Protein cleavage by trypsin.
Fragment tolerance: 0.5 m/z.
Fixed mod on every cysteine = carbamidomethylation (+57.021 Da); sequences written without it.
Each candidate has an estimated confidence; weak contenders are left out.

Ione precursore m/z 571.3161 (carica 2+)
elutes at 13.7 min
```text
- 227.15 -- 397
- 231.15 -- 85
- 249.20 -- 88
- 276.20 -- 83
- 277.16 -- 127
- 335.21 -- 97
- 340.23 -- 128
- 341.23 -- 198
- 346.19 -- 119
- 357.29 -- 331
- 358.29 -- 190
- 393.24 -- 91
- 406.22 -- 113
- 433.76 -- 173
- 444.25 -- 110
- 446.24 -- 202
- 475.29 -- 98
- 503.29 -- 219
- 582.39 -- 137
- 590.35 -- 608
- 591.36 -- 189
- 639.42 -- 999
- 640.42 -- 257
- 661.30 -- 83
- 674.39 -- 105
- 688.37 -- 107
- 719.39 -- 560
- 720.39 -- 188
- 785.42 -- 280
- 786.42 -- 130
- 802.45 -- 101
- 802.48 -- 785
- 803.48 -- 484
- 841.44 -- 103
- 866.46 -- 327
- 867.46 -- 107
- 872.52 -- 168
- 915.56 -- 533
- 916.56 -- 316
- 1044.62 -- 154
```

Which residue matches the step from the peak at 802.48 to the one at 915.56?
Gap: 113.08 | Match: leucine or isoleucine (L/I) | Residue mass: 113.08

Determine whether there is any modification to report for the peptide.
No reportable modification.

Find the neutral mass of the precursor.
The value is 1140.618 Da, the product of (m/z − 1.00728) and 2.

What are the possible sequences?
PEIYGPQPLK
Reliability: firm

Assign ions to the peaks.
b2	227.15
b3	340.23
y3	357.29
a4	475.29
b4	503.29
y5	582.39
y6	639.42
y6 M+1	640.42
b7	785.42
b7 M+1	786.42
y7	802.48
y7 M+1	803.48
y8	915.56
y8 M+1	916.56
y9	1044.62

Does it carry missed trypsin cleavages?
No.

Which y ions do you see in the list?
y3, y5, y6, y7, y8 and y9.

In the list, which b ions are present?
b2, b3, b4 and b7.

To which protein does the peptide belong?
Target of rapamycin complex 1 subunit KOG1 (KOG1, P38873), residues 2 to 11.